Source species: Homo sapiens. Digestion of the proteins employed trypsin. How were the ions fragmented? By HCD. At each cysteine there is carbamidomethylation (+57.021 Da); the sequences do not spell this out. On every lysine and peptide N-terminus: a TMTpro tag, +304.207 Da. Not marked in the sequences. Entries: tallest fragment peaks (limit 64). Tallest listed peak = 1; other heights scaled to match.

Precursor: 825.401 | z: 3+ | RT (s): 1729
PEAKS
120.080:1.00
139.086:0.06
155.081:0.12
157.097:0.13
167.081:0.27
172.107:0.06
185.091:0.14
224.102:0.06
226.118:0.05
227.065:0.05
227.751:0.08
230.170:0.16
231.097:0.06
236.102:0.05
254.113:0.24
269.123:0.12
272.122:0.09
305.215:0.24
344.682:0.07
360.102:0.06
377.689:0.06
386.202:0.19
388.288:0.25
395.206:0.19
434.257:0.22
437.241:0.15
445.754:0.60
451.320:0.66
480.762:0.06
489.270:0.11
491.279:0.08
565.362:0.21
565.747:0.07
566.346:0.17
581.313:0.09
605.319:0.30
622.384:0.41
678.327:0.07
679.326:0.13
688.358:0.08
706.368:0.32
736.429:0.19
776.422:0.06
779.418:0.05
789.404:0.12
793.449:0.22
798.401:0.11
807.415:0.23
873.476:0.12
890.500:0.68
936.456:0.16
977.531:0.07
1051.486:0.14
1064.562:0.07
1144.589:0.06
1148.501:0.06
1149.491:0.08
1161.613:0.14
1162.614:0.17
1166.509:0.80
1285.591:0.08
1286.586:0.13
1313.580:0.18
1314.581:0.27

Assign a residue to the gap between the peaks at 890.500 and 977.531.
The step is 87.031; serine (S) has residue mass 87.032 and matches it.

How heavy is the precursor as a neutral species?
The expression (m/z − 1.00728) × 3 evaluates to 2473.181 Da.

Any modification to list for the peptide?
No, nothing to report.

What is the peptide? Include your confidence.
EGNTTEDDFPSSPGNGNK, 99%

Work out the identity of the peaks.
451.320 [y1] | 565.362 [y2] | 622.384 [y3] | 736.429 [y4] | 793.449 [y5] | 890.500 [y6] | 445.754 [y6^2] | 977.531 [y7] | 489.270 [y7^2] | 1064.562 [y8] | 1161.613 [y9] | 581.313 [y9^2] | 434.257 [b1] | 491.279 [b2] | 605.319 [b3] | 706.368 [b4] | 807.415 [b5] | 936.456 [b6] | 1051.486 [b7] | 1166.509 [b8] | 1313.580 [b9] | 776.422 [y5-NH3] | 873.476 [y6-NH3] | 437.241 [y6-NH3^2] | 1144.589 [y9-NH3] | 688.358 [b4-H2O] | 789.404 [b5-H2O] | 1148.501 [b8-H2O] | 1149.491 [b8-NH3] | 779.418 [a5] | 1285.591 [a9] | 155.081 [PG internal] | 157.097 [PS-CO internal] | 167.081 [PS-H2O internal] | 185.091 [PS internal] | 231.097 [TE internal] | 254.113 [PSS-H2O internal] | 269.123 [PGN internal] | 272.122 [PSS internal] | 360.102 [EDD internal] | 120.080 [F immonium] | 305.215 [whole tag] | 1162.614 [y9 iso1] | 1286.586 [a9 iso1] | 1314.581 [b9 iso1]

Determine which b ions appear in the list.
b1, b2, b3, b4, b5, b6, b7, b8 and b9.

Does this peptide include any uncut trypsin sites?
Missed sites: 0.

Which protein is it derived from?
Pre-mRNA-splicing regulator WTAP (WTAP, Q15007), residues 295 to 312.

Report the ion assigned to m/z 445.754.
m/z 445.754 is assigned as y6^2, that is, the last 6 residues (PGNGNK), charge 2+.